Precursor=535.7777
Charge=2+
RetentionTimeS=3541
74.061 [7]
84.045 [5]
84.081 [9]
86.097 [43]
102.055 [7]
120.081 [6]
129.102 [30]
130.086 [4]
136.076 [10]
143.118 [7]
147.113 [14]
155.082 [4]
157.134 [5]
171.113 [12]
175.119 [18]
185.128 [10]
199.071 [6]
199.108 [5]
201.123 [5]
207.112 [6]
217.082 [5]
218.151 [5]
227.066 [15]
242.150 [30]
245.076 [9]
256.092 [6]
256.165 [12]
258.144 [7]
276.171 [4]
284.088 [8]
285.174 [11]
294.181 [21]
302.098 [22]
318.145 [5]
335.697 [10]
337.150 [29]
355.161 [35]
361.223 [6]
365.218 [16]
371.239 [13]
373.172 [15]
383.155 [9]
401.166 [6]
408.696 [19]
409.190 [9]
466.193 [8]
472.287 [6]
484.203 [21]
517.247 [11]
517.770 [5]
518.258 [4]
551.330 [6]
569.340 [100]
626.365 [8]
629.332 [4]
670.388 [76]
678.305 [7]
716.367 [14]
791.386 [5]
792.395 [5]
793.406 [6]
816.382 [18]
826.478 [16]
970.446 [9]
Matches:
#1 EDGVTPTPVR, 99%
Modified residues: none | Error: +0.4 ppm | Share of listed intensity explained: 48% | Cleavages seen: 7 of 9 | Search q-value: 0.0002
Matched peaks: 74.061 = imm. T, 84.045 = imm. E-H2O, 102.055 = a1, 171.113 = int. TP-CO, 175.119 = y1, 199.108 = int. TP, 201.123 = int. VT, 217.082 = a2, 227.066 = b2-H2O, 245.076 = b2, 258.144 = int. GVT, 276.171 = y5-H2O²⁺, 284.088 = b3-H2O, 285.174 = y5²⁺, 302.098 = b3, 335.697 = y6²⁺, 371.239 = y3, 373.172 = a4, 383.155 = b4-H2O, 401.166 = b4, 472.287 = y4, 484.203 = b5-H2O, 551.330 = y5-H2O, 569.340 = y5, 670.388 = y6, 826.478 = y8

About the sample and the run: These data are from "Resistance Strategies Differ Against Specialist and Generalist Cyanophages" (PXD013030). Protease for the digest: trypsin. The measurements used Q Exactive as the mass spectrometer and HCD for fragmentation.